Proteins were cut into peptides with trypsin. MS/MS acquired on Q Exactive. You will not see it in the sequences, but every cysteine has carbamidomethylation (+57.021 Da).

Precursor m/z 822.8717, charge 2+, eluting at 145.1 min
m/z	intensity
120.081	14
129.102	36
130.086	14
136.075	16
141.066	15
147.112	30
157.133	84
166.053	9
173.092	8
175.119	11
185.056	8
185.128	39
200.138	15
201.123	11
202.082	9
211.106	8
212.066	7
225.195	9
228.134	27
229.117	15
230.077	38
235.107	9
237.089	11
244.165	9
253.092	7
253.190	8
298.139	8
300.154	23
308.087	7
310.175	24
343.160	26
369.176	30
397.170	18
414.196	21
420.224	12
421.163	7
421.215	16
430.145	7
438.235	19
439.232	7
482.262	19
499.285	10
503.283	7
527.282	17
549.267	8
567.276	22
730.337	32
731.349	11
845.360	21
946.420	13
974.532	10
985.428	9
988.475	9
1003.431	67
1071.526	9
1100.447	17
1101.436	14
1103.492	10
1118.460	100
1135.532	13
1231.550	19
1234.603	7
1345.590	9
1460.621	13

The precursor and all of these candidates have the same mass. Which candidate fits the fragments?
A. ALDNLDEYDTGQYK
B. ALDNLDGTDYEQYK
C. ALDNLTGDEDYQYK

B: ALDNLDGTDYEQYK.

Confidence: very strong
Labelled peaks:
- y1, 147.11
- y2, 310.18
- y3, 438.24
- y4, 567.28
- y5, 730.34
- y6, 845.36
- y7, 946.42
- y8, 1003.43
- y9, 1118.46
- y10, 1231.55
- y11, 1345.59
- y12, 1460.62
- b2, 185.13
- b3, 300.15
- b4, 414.20
- b5, 527.28
- y1-H2O, 129.10
- y1-NH3, 130.09
- y3-H2O, 420.22
- y4-H2O, 549.27
- y8-H2O, 985.43
- y9-H2O, 1100.45
- y9-NH3, 1101.44
- b4-NH3, 397.17
- a2, 157.13
- a5, 499.29
- NL-CO internal, 200.14
- LD-CO internal, 201.12
- DN-CO internal, 202.08
- NL internal, 228.13
- LD internal, 229.12
- DN internal, 230.08
- LDN internal, 343.16
- immonium Y, 136.08